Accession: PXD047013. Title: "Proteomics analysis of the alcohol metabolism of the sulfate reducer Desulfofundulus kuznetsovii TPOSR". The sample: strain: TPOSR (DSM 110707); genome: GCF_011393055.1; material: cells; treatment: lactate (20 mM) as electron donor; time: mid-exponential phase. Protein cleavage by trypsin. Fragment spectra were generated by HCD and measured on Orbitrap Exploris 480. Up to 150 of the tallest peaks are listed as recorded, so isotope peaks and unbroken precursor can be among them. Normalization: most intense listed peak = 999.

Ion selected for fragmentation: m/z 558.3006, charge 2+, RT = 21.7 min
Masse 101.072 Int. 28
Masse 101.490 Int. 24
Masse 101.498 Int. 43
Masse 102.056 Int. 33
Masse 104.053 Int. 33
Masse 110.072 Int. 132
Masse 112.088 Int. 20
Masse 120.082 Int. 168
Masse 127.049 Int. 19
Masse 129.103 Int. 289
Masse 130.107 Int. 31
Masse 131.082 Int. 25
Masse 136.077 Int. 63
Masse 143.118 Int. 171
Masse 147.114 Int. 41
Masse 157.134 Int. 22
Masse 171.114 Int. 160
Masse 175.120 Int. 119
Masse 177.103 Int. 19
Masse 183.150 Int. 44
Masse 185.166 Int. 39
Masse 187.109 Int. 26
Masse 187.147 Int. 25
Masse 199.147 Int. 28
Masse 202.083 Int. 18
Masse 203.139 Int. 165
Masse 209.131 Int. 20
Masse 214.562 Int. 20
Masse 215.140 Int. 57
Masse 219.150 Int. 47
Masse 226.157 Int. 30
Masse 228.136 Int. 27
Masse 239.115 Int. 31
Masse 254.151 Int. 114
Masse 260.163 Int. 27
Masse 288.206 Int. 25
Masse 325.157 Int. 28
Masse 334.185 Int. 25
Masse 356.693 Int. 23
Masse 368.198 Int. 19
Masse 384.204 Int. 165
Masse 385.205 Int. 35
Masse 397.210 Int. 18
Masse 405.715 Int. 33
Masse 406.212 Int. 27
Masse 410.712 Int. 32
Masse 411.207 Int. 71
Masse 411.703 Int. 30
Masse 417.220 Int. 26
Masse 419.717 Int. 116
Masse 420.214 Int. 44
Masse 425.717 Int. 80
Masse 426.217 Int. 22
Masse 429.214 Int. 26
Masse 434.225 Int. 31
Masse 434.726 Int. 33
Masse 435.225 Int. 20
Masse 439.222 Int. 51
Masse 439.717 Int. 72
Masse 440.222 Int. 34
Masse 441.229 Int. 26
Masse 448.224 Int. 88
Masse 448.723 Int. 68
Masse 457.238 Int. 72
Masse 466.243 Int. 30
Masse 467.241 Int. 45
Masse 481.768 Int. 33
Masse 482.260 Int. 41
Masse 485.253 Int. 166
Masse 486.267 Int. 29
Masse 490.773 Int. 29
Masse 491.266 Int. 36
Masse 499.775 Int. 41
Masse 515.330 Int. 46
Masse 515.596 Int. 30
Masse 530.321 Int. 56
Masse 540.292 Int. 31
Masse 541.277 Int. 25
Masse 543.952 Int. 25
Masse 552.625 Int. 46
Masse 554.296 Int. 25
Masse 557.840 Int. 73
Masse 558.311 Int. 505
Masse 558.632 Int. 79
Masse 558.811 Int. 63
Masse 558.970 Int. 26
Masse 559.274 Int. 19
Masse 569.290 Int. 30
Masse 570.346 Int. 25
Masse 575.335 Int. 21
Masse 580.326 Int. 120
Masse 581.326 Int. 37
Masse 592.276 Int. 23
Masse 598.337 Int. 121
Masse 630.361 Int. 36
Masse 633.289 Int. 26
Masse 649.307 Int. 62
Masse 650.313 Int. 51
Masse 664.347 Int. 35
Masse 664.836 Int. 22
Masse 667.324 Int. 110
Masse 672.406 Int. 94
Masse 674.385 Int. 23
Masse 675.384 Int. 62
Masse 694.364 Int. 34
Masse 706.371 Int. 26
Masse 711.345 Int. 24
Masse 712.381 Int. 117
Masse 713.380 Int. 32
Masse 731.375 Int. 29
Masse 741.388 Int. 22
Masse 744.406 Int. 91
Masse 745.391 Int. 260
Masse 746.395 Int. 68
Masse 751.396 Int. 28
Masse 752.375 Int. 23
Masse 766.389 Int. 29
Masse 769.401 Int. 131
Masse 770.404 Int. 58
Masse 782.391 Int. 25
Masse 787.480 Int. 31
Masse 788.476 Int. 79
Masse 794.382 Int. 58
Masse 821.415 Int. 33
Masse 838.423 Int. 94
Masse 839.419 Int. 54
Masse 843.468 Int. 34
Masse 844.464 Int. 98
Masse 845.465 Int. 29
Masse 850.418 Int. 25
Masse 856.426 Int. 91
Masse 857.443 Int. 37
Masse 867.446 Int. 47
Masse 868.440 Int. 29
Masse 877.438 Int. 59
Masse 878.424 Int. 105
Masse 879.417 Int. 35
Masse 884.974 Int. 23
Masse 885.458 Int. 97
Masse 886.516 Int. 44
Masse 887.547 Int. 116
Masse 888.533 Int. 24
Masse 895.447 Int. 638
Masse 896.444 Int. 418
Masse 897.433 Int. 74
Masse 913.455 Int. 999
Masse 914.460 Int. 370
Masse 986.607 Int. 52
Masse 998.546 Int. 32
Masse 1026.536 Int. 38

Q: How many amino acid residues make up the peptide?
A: 11 residues.

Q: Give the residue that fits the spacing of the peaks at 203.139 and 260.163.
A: That is a gap of 57.024, so it matches glycine (G) (residue mass 57.021).

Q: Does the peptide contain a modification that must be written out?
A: The answer is no.

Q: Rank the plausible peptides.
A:
1. FVHTLNGSGLA - near certain, 99%

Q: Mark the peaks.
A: immonium H (110.072); immonium F (120.082); GL-CO internal (143.118); GL internal (171.114); TL-CO internal (187.147); GSG internal (202.083); y2 (203.139); TL internal (215.140); a2 (219.150); LN internal (228.136); HT internal (239.115); y3 (260.163); b6++ (356.693); b3 (384.204); b3 isotope (385.205); b8-H2O++ (419.717); b9-H2O++ (448.224); b9-H2O++ isotope (448.723); HTLN internal (466.243); b4-H2O (467.241); b4 (485.253); a5 (570.346); b5-H2O (580.326); b5-H2O isotope (581.326); b5 (598.337); b6-H2O (694.364); b6 (712.381); b6 isotope (713.380); b7-H2O (751.396); b7-NH3 (752.375); b7 (769.401); b7 isotope (770.404); b8-H2O (838.423); b8-H2O isotope (839.419); b8 (856.426); a9 (885.458); b9-H2O (895.447); b9-H2O isotope (896.444); b9 (913.455); b9 isotope (914.460); a10 (998.546); b10 (1026.536)

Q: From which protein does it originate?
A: Serine--tRNA ligase (serS, A0A6N7ISI9, Desulfofundulus thermobenzoicus), residues 376 to 386 (not unique: other genes encoding it, 1).